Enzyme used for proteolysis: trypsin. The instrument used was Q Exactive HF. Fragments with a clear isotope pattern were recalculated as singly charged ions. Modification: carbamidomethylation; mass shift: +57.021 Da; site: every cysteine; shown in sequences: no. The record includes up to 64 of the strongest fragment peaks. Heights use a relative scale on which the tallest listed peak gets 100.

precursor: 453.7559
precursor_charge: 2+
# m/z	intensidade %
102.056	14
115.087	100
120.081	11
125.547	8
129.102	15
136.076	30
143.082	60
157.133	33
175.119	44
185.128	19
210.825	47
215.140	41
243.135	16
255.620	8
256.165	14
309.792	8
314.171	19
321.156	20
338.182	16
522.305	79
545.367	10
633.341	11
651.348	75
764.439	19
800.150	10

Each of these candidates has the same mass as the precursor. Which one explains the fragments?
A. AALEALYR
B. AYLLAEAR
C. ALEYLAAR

AALEALYR, option A.

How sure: very strong, 99%
Marked peaks: immonium E at 102.056, a2 at 115.087, immonium Y at 136.076, b2 at 143.082, AL-CO internal at 157.133, y1 at 175.119, AL internal at 185.128, LE-CO internal at 215.140, LE internal at 243.135, b3 at 256.165, ALE internal at 314.171, y2-NH3 at 321.156, y2 at 338.182, y4 at 522.305, y5-H2O at 633.341, y5 at 651.348, y6 at 764.439